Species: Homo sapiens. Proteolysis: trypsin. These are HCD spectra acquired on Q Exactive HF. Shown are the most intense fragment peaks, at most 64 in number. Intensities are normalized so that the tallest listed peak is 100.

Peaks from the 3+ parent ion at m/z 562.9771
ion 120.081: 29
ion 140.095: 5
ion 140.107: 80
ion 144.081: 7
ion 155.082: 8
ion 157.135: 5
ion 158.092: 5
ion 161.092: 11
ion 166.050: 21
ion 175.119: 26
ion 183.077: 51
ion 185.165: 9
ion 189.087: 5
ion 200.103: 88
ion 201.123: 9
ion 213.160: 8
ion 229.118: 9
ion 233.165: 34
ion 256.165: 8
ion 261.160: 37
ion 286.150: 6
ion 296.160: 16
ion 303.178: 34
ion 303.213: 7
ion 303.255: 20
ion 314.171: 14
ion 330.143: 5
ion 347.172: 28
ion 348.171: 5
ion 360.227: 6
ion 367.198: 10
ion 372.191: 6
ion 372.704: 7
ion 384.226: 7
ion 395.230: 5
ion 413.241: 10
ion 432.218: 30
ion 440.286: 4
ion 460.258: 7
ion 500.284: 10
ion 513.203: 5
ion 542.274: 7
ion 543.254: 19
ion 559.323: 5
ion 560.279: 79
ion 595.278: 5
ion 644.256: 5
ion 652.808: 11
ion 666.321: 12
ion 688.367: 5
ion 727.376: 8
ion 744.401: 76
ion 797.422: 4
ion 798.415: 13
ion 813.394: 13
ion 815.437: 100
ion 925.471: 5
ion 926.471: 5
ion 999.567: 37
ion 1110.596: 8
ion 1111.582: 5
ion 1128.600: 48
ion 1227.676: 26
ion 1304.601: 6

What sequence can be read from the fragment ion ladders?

Precursor (3+) at m/z 562.9771: neutral mass 1685.909 Da.

y-ion series, C-terminus onward, starting at 19.018 (water plus a proton):
y1 175.119: +156.101 = R
y2 303.178: +128.059 = Q
y3 432.218: +129.040 = E
y4 560.279: +128.061 = Q
y ion 744.401: +184.122 = a gap consistent with A + L/I
y ion 815.437: +71.036 = A
y ion 999.567: +184.130 = a gap consistent with A + L/I
y ion 1128.600: +129.033 = E
y ion 1227.676: +99.076 = V
Difference between MH+ and the last y ion: 459.24 = a gap that this step does not resolve

In the b series, reading runs from the N-terminus and begins at a proton (1.007):
b2 200.103: +199.096 = a gap consistent with A + Q
b3 347.172: +147.069 = F
b4 460.258: +113.086 = L/I
b5 559.323: +99.065 = V
b6 688.367: +129.044 = E

Putting the steps together: <199.096>FLVE<184.130>A<184.122>QEQR. This is not a full sequence. L stands for leucine or isoleucine, which have the same mass.

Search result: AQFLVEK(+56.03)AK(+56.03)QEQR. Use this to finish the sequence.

AQ accounts for the 199.096 gap (calc. 199.096).
K(+56.03) accounts for the 184.130 gap (calc. 184.121).
K(+56.03) accounts for the 184.122 gap (calc. 184.121).
Calculated mass 1685.910 Da; observed 1685.909 Da.

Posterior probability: 0.90
What each peak is: 120.081 = imm. F | 158.092 = y1-NH3 | 175.119 = y1 | 183.077 = b2-NH3 | 185.165 = internal LV-CO | 200.103 = b2 | 201.123 = internal VE-CO | 213.160 = internal LV | 229.118 = internal VE | 233.165 = internal FL-CO | 256.165 = internal K(+56.03)A | 261.160 = internal FL | 286.150 = y2-NH3 | 296.160 = internal EK(+56.03)-H2O | 303.178 = y2 | 314.171 = internal EK(+56.03) | 330.143 = b3-NH3 | 347.172 = b3 | 360.227 = internal FLV | 372.704 = y5++ | 384.226 = internal AK(+56.03)Q | 395.230 = internal VEK(+56.03)-H2O | 413.241 = internal VEK(+56.03) | 432.218 = y3 | 440.286 = internal K(+56.03)AK(+56.03) | 460.258 = b4 | 500.284 = y7++ | 542.274 = y4-H2O | 543.254 = y4-NH3 | 559.323 = b5 | 560.279 = y4 | 688.367 = b6 | 727.376 = y5-NH3 | 744.401 = y5 | 797.422 = y6-H2O | 798.415 = y6-NH3 | 815.437 = y6 | 999.567 = y7 | 1110.596 = y8-H2O | 1111.582 = y8-NH3 | 1128.600 = y8 | 1227.676 = y9